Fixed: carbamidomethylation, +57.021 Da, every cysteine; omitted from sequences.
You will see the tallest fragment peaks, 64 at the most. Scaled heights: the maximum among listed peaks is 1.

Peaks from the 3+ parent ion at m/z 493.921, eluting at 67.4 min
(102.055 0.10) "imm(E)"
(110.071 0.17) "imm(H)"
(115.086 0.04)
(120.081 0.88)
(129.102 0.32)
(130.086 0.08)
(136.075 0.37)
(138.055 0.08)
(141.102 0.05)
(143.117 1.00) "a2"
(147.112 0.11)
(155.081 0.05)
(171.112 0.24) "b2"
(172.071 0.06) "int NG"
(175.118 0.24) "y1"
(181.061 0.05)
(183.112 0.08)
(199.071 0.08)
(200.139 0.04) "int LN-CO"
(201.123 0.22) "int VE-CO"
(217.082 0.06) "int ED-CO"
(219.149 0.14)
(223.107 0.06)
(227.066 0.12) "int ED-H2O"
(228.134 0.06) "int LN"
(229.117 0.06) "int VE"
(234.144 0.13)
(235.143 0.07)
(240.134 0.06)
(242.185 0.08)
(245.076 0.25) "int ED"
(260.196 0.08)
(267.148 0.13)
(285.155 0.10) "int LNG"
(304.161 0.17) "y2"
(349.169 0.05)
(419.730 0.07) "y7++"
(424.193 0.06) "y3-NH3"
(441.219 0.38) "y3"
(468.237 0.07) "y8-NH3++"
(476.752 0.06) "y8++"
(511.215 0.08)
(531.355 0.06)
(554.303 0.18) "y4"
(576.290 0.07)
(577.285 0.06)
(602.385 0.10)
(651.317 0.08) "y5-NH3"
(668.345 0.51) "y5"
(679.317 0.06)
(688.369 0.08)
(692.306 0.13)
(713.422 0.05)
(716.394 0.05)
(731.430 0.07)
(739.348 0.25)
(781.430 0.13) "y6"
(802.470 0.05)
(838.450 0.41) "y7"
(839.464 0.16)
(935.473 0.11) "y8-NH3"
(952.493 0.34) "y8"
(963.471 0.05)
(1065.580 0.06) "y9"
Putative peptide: AVEDLNGLNIHER (99%)
Modified residues: none
Molecular formula: C62H102N20O22
Monoisotopic mass: 1478.7478 Da
Intensity explained: 55%
Cleavages seen: 10 of 12
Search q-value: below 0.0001
Measured neutral mass: 1478.741 Da

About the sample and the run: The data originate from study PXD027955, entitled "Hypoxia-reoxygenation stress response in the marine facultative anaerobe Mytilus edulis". organism=Mytilus edulis. Sample conditions: material: digestive gland mitochondria; extract: phosphoprotein enrichment; treatment: hypoxia-reoxygenation (10 min anoxia, 15 min reoxygenation). Cleavage enzyme: trypsin. The mass spectrometer used for acquisition was Q Exactive.